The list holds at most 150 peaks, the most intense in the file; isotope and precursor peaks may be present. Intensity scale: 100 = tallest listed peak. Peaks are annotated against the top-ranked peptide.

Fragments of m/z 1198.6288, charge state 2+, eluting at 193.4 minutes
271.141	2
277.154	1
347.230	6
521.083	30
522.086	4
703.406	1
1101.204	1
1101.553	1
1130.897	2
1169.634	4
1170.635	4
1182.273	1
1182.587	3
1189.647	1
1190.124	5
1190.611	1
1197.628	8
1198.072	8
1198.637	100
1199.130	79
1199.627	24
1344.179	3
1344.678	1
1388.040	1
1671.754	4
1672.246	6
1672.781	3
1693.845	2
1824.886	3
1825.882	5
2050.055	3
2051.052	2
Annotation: 347.23 -> y3 +SLK; 703.41 -> y6 +QLD; 271.14 -> b3 +AQA; 1693.85 -> b15; 2050.06 -> b18 +QLD; 1189.65 -> prec-H2O 2+; 1190.12 -> prec-NH3 2+; 1198.64 -> prec 2+; 1199.13 -> prec 2+ iso1; 1199.63 -> prec 2+ iso2; 2051.05 -> b18 iso1
Sequences that fit:
* AQAIEALQNSPLRWDQLDSLK (confidence 60%)
* something unlisted (confidence 40%)
Measured neutral mass: 2395.243 Da

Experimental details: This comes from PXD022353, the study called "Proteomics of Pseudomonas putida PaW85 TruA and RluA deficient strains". The sample was taken from Pseudomonas putida KT2440. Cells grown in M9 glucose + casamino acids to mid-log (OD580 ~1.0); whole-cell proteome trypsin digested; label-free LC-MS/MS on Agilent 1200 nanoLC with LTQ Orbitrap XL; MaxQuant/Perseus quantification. Experimental condition: strain: PaW85 (KT2440 isogenic); material: whole cells; genotype: wild type; medium: M9 glucose + casamino acids; time: mid-log phase. Proteins were cut into peptides with trypsin. Measured on LTQ Orbitrap XL.